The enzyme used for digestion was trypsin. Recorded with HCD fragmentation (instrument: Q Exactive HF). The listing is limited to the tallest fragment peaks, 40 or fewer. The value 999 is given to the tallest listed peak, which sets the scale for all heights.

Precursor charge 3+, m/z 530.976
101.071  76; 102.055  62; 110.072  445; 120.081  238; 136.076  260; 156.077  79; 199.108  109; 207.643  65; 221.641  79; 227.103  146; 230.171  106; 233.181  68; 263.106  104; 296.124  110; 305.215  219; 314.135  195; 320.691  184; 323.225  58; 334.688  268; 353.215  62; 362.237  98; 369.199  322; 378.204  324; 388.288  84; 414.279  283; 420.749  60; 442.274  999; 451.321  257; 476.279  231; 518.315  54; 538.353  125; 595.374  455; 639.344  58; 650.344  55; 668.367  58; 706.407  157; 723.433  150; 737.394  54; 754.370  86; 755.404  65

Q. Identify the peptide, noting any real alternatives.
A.
1) [TMTpro]-HPESIQGSK[TMTpro] (very high)

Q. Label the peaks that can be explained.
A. [(442.274, "b1"), (595.374, "y3"), (110.072, "imm. H"), (378.204, "b4(2+)"), (369.199, "b4-18(2+)"), (414.279, "a1"), (334.688, "b3(2+)"), (451.321, "y1"), (305.215, "whole tag"), (314.135, "PES internal"), (706.407, "y4-17"), (723.433, "y4"), (227.103, "PE internal"), (538.353, "y2"), (296.124, "PES-18 internal"), (199.108, "PE-28 internal"), (221.641, "b1(2+)"), (101.071, "imm. Q"), (755.404, "b4"), (353.215, "y4-18(2+)"), (102.055, "imm. E"), (668.367, "b3"), (737.394, "b4-18")]

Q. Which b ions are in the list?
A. b1, b3 and b4.

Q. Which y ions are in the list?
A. y1, y2, y3 and y4.